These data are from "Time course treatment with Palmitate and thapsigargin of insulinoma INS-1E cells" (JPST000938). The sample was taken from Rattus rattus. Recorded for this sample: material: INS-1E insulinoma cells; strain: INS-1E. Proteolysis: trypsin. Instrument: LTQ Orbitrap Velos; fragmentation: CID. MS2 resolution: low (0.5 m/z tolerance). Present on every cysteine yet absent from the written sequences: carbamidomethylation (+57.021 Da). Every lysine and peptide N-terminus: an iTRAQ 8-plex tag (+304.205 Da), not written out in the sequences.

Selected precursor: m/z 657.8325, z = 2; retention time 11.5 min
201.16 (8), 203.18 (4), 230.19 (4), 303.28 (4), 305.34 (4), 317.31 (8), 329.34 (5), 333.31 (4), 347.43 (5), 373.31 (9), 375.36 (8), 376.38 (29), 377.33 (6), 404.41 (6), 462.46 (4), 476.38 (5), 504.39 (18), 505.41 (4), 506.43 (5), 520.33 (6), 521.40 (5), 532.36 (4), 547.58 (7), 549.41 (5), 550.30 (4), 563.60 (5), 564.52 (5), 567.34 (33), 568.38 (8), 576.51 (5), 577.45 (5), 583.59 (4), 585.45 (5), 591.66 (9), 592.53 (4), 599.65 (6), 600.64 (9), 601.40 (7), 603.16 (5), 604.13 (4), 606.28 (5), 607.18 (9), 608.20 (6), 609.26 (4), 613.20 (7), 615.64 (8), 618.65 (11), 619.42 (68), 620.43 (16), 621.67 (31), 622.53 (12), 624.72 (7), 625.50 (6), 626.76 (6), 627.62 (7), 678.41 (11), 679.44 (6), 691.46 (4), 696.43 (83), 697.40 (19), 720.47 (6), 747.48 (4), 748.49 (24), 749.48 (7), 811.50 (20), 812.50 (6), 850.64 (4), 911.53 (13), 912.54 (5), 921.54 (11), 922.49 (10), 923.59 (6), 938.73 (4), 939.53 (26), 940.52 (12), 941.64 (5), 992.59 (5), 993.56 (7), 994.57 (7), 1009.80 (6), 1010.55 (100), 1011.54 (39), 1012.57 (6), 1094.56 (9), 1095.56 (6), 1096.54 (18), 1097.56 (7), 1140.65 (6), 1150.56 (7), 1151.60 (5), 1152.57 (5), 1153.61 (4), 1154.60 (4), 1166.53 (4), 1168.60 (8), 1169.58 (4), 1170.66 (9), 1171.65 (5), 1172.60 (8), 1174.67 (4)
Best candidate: AQDEYTQR
Posterior probability: 0.99
Next best: none
Modifications: only the fixed ones
Molecular formula: C48[13C]7H87N16[15N]O20
Theoretical neutral mass: 1313.6518 Da
Intensity explained: 43%
From protein: Synaptic vesicle glycoprotein 2C (Sv2c, Q9Z2I6)
Position in protein: 37-44
Measured neutral mass: 1313.650 Da
Residues the ladder does not order: none
Ion assignments:
303.28 y2+
376.38 b1+
377.33 b1+ iso1
404.41 y3+
476.38 a2+
504.39 b2+
505.41 b2+ iso1
549.41 y4-H2O+
567.34 y4+
568.38 y4+ iso1
619.42 b3+
620.43 b3+ iso1
678.41 y5-H2O+
696.43 y5+
697.40 y5+ iso1
720.47 a4+
748.49 b4+
749.48 b4+ iso1
811.50 y6+
812.50 y6+ iso1
911.53 b5+
912.54 b5+ iso1
921.54 y7-H2O+
939.53 y7+
940.52 y7+ iso1
1140.65 b7+